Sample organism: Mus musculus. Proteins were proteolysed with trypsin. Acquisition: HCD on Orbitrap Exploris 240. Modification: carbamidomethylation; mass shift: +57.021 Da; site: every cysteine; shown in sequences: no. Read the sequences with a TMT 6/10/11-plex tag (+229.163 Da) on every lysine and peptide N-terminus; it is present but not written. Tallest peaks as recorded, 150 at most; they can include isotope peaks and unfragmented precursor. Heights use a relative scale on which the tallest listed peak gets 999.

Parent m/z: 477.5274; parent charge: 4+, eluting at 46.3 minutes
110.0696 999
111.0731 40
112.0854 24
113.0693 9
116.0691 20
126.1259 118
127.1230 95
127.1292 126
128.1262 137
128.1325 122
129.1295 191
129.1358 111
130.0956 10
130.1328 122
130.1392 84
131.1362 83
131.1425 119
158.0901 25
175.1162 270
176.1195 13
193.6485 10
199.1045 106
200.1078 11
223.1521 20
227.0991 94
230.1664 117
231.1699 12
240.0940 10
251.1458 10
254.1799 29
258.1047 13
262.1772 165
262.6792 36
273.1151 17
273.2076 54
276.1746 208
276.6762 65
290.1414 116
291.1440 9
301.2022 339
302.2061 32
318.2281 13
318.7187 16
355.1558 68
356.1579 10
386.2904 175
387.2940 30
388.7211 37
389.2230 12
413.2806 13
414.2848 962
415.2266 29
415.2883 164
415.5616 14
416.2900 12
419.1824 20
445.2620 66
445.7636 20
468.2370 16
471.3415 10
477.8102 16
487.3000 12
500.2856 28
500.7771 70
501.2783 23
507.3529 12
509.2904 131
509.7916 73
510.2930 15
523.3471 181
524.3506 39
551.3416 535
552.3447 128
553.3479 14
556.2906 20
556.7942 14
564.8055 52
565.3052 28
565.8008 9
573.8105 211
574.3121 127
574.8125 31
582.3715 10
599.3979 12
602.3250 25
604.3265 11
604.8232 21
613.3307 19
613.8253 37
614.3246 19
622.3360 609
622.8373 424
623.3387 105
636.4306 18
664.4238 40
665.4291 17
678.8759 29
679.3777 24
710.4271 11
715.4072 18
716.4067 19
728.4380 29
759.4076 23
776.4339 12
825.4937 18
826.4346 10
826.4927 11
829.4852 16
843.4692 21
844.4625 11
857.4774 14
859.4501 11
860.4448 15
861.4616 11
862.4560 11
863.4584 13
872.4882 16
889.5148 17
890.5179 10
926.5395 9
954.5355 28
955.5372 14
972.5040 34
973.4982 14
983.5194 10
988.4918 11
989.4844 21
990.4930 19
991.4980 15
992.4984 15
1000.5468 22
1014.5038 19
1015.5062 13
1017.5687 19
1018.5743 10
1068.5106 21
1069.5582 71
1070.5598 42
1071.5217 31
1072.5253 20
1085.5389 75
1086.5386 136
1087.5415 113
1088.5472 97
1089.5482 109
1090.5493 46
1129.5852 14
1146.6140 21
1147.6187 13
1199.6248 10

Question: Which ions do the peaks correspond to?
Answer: 110.0696 imm. H, 111.0731 imm. H iso1, 112.0854 imm. R-NH3, 126.1259 reporter, 127.1230 reporter, 127.1292 reporter, 128.1262 reporter, 128.1325 reporter, 129.1295 reporter, 129.1358 reporter, 130.1328 reporter, 130.1392 reporter, 131.1362 reporter, 131.1425 reporter, 158.0901 y1-NH3, 175.1162 y1, 176.1195 y1 iso1, 199.1045 internal-PE-CO, 200.1078 internal-PE-CO iso1, 223.1521 internal-IH-CO, 227.0991 internal-PE, 230.1664 tag ion, 231.1699 tag ion iso1, 240.0940 internal-EQ-H2O, 251.1458 internal-IH, 258.1047 internal-EQ, 273.1151 y2-NH3, 273.2076 a1, 276.1746 b3++, 276.6762 b3++ iso1, 290.1414 y2, 291.1440 y2 iso1, 301.2022 b1, 302.2061 b1 iso1, 355.1558 internal-PEQ, 356.1579 internal-PEQ iso1, 386.2904 a2, 387.2940 a2 iso1, 388.7211 y4++, 389.2230 y4++ iso1, 414.2848 b2, 415.2266 y8+++, 415.2883 b2 iso1, 415.5616 y8+++ iso1, 416.2900 b2 iso2, 419.1824 y3, 445.2620 y5++, 445.7636 y5++ iso1, 468.2370 internal-LPEQ, 471.3415 internal-LK, 487.3000 internal-KE, 500.2856 y6-H2O++, 500.7771 y6-NH3++, 501.2783 y6-NH3++ iso1, 509.2904 y6++, 509.7916 y6++ iso1, 510.2930 y6++ iso2, 523.3471 a3, 524.3506 a3 iso1, 551.3416 b3, 552.3447 b3 iso1, 553.3479 b3 iso2, 564.8055 y7-H2O++, 565.3052 y7-H2O++ iso1, 573.8105 y7++, 574.3121 y7++ iso1, 574.8125 y7++ iso2, 599.3979 internal-QLK, 602.3250 internal-KED, 613.3307 y8-H2O++, 613.8253 y8-NH3++, 614.3246 y8-NH3++ iso1, 622.3360 y8++, 622.8373 y8++ iso1, 623.3387 y8++ iso2, 636.4306 a4, 664.4238 b4, 665.4291 b4 iso1, 678.8759 y9++, 679.3777 y9++ iso1, 715.4072 internal-LKED, 728.4380 internal-EQLK, 759.4076 y4-NH3, 776.4339 y4, 825.4937 internal-PEQLK, 826.4927 internal-PEQLK iso1, 872.4882 y5-NH3, 889.5148 y5, 890.5179 y5 iso1, 954.5355 internal-PEQLKE, 955.5372 internal-PEQLKE iso1, 1000.5468 y6-NH3, 1017.5687 y6, 1018.5743 y6 iso1, 1129.5852 y7-NH3, 1146.6140 y7, 1147.6187 y7 iso1

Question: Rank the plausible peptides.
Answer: AIHLPEQLKEDR
Probability: 99%
Could also be: none close

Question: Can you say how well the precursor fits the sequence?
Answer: The deviation from the calculated m/z of 477.5333 is -12.4 ppm.